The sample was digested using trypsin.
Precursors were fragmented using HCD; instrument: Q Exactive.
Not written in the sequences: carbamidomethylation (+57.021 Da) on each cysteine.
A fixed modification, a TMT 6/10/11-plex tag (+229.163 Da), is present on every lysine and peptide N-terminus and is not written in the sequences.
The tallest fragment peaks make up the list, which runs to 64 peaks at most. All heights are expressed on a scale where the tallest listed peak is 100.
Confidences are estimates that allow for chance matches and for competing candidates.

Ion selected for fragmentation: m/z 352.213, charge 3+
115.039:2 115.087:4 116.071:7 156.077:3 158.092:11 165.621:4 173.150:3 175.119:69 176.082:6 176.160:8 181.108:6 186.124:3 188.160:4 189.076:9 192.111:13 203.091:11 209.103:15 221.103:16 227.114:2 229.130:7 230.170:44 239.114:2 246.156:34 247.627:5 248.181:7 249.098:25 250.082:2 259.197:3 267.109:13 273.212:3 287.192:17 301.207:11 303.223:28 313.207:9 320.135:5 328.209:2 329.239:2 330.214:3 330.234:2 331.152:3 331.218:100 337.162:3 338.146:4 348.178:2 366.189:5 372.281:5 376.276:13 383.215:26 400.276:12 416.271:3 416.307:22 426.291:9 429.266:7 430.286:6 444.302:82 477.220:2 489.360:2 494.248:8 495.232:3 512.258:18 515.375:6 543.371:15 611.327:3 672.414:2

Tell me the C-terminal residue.
R (arginine).

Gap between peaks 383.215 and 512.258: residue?
The gap is 129.043, which matches glutamate (E), residue mass 129.043.

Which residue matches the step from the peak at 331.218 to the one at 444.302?
For a gap of 113.084, the match is leucine or isoleucine (L/I), with residue mass 113.084.

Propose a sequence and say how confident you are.
1. TLVEHAR	almost certain

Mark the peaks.
y1 +R 175.119; y2 +A 246.156; y3 +H 383.215; y3(2+) 192.111; y4 +E 512.258; y5 +V 611.327; b1 +T 331.218; b2 +L 444.302; b3 +V 543.371; b4 +E 672.414; y1-NH3 158.092; y2-NH3 229.130; y3-NH3 366.189; y4-H2O 494.248; y4-NH3 495.232; y4-H2O(2+) 247.627; b2-H2O 426.291; a1 303.223; a2 416.307; a3 515.375; int(HA-CO) 181.108; int(HA) 209.103; int(EH-CO) 239.114; int(EH-H2O) 249.098; int(EH) 267.109; int(EHA-H2O) 320.135; int(EHA) 338.146; cleaved tag 230.170

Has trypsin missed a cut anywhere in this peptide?
None present.